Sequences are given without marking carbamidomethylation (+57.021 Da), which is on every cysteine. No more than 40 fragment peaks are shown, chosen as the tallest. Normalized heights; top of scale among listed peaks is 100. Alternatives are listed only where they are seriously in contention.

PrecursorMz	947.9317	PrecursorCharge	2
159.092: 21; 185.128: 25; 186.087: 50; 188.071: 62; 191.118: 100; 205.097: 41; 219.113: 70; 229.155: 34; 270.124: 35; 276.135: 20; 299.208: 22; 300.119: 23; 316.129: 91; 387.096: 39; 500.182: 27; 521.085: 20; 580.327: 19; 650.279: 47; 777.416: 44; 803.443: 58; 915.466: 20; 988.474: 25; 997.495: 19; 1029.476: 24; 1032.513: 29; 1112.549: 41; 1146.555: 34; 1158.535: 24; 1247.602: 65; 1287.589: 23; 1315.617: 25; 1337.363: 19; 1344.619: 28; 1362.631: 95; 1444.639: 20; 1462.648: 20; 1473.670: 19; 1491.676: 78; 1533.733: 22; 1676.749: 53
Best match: AFGQEDTNNDRITVEW
Probability correct: 0.99
Next best: none
Modified residues: none; Chemical formula: C81H119N23O30; Share of listed intensity explained: 58%; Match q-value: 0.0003
Annotated peaks: 159.092 = imm W | 186.087 = internal GQ | 191.118 = a2 | 205.097 = y1 | 219.113 = b2 | 276.135 = b3 | 316.129 = y2-H2O | 803.443 = y6 | 1032.513 = y8 | 1146.555 = y9 | 1247.602 = y10 | 1344.619 = y11-H2O | 1362.631 = y11 | 1444.639 = b13-H2O | 1462.648 = b13 | 1473.670 = y12-H2O | 1491.676 = y12 | 1676.749 = y14

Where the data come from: This sample is of Caenorhabditis elegans origin. Experimental condition: strain: syp-4::ha(ie29); gfp::cosa-1(meIs8); genotype: HA-tagged SYP-4, GFP-tagged COSA-1; material: meiotic nuclei from germline; time: young adult (48 hours after L1); medium: peptone-enriched nematode growth medium with E. coli OP50; treatment: bait: anti-HA antibody (SYP-4::HA); extract: anti-HA immunoprecipitation, in-gel digestion. Enzyme used for proteolysis: chymotrypsin.